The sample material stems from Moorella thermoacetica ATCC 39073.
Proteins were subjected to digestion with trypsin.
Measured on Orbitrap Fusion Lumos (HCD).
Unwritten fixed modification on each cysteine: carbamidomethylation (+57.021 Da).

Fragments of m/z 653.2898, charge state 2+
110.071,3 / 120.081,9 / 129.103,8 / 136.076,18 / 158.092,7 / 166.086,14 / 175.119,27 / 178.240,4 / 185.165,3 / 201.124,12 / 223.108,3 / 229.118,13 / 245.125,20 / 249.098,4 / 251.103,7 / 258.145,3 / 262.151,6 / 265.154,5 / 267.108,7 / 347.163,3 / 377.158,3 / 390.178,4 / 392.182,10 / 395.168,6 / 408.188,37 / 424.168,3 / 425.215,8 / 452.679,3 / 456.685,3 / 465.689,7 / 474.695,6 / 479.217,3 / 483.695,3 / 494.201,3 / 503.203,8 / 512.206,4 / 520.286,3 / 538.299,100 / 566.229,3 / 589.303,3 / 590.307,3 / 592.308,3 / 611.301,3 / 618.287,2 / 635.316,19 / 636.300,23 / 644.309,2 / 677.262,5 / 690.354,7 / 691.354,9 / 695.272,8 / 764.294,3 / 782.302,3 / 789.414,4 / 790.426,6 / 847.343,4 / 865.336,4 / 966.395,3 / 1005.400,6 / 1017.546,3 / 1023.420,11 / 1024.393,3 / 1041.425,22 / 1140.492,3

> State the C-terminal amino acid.
F (phenylalanine).

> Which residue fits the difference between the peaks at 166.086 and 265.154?
Here the gap is 99.068, a match for valine (V) with its residue mass of 99.068.

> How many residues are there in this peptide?
A total of 12 residues.

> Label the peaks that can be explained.
immonium H (110.071), immonium F (120.081), y1 (166.086), b2-H2O (249.098), TGV internal (258.145), y2 (265.154), b2 (267.108), b3-H2O (377.158), b3 (395.168), b9-H2O++ (483.695), b10-H2O++ (512.206), y6 (611.301), b6-H2O (677.262), b6 (695.272), b7-H2O (764.294), b7 (782.302), b8-H2O (865.336), b9-H2O (966.395), b10-H2O (1023.420), b10-NH3 (1024.393), b10 (1041.425), b11 (1140.492)

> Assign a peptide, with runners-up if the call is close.
EHQDGQSTTGVF
Certainty: confident

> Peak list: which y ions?
y1, y2 and y6.

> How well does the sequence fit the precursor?
We calculate m/z 653.2889, so the error is +1.3 ppm.